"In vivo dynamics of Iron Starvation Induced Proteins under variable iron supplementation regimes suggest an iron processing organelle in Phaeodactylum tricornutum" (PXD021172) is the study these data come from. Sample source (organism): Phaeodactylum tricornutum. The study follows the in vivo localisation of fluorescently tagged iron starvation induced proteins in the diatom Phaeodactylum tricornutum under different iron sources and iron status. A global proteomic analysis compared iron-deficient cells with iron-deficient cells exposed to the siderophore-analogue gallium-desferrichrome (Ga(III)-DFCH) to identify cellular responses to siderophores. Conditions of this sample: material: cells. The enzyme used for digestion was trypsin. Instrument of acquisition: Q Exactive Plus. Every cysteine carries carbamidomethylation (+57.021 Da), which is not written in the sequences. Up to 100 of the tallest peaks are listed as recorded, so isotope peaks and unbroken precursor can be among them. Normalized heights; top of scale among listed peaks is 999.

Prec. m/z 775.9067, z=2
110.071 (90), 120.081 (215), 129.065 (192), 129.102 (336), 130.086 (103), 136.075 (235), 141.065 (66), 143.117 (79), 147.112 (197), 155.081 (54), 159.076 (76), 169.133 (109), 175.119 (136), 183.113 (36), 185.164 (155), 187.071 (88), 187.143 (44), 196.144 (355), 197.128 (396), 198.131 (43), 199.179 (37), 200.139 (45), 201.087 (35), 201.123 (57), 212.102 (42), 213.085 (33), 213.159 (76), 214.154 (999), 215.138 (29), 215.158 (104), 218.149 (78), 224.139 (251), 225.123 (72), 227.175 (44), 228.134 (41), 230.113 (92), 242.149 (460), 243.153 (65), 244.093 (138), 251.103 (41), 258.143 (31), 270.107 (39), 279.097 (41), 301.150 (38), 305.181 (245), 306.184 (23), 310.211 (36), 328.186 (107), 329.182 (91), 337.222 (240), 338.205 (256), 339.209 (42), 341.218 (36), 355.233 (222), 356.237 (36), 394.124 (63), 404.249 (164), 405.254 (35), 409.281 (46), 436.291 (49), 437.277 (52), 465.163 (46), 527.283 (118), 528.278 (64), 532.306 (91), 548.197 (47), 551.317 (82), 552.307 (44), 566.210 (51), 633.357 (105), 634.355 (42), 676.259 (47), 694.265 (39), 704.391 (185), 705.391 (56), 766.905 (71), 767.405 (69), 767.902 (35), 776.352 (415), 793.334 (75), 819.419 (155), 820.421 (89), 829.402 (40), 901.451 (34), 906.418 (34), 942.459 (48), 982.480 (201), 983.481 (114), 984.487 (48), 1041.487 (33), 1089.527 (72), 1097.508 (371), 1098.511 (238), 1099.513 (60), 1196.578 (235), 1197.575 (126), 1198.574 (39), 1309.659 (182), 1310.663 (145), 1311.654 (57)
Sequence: QILVDYDATQVSAK (prob. 99%)
Monoisotopic mass: 1549.7988 Da
Precursor error: +0.0 ppm
Matched intensity: 71%
Neutral mass: 1549.799 Da
Fragment annotation: 147.112 (y1) | 218.149 (y2) | 305.181 (y3) | 404.249 (y4) | 532.306 (y5) | 633.357 (y6) | 704.391 (y7) | 819.419 (y8) | 982.480 (y9) | 1097.508 (y10) | 1196.578 (y11) | 1309.659 (y12) | 242.149 (b2) | 355.233 (b3) | 129.102 (y1-H2O) | 130.086 (y1-NH3) | 200.139 (y2-H2O) | 201.123 (y2-NH3) | 224.139 (b2-H2O) | 225.123 (b2-NH3) | 337.222 (b3-H2O) | 338.205 (b3-NH3) | 436.291 (b4-H2O) | 437.277 (b4-NH3) | 551.317 (b5-H2O) | 829.402 (b7-H2O) | 214.154 (a2) | 766.905 (precursor-H2O 2+) | 141.065 (int. SA-H2O) | 159.076 (int. SA) | 185.164 (int. LV-CO) | 187.071 (int. DA) | 199.179 (int. IL-CO) | 212.102 (int. TQ-H2O) | 213.159 (int. LV) | 227.175 (int. IL) | 228.134 (int. QV) | 230.113 (int. TQ) | 251.103 (int. DY-CO) | 258.143 (int. VSA) | 279.097 (int. DY) | 301.150 (int. ATQ) | 328.186 (int. LVD) | 329.182 (int. TQV) | 394.124 (int. DYD) | 465.163 (int. DYDA) | 136.075 (Imm-Y) | 215.158 (a2 M+1) | 243.153 (b2 M+1) | 306.184 (y3 M+1) | 339.209 (b3-NH3 M+1) | 356.237 (b3 M+1) | 405.254 (y4 M+1) | 634.355 (y6 M+1) | 705.391 (y7 M+1) | 767.405 (precursor-H2O 2+ M+1) | 767.902 (precursor-H2O 2+ M+2) | 820.421 (y8 M+1) | 983.481 (y9 M+1) | 984.487 (y9 M+2) | 1098.511 (y10 M+1) | 1099.513 (y10 M+2) | 1197.575 (y11 M+1) | 1198.574 (y11 M+2) | 1310.663 (y12 M+1)